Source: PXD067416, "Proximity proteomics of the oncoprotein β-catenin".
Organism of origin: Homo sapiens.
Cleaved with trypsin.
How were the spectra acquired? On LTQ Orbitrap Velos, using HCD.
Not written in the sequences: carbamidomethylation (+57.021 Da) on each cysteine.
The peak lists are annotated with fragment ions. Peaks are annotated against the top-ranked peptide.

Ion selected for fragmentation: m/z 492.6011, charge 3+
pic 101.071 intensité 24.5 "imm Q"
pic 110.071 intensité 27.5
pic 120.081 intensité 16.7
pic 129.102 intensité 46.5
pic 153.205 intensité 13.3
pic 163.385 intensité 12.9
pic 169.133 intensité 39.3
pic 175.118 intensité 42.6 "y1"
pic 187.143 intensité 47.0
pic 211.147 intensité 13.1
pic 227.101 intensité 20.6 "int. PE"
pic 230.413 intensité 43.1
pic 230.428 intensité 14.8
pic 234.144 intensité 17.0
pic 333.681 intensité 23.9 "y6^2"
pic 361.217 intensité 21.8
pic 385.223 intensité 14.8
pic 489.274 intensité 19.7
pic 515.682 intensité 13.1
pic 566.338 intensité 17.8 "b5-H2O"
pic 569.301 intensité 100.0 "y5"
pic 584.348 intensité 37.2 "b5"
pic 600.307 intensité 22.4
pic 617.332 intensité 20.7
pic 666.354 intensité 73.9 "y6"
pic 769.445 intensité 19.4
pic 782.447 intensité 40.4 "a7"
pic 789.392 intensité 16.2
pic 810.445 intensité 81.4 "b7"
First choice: LRVQSPEPPAPER
Confidence: good
Modifications: none
Chemical formula: C64H106N20O20
Calculated monoisotopic mass: 1474.7892 Da
Mass error: -5.2 ppm
Intensity explained: 51%
Bond coverage: 4 of 12
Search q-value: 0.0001
Species: Homo sapiens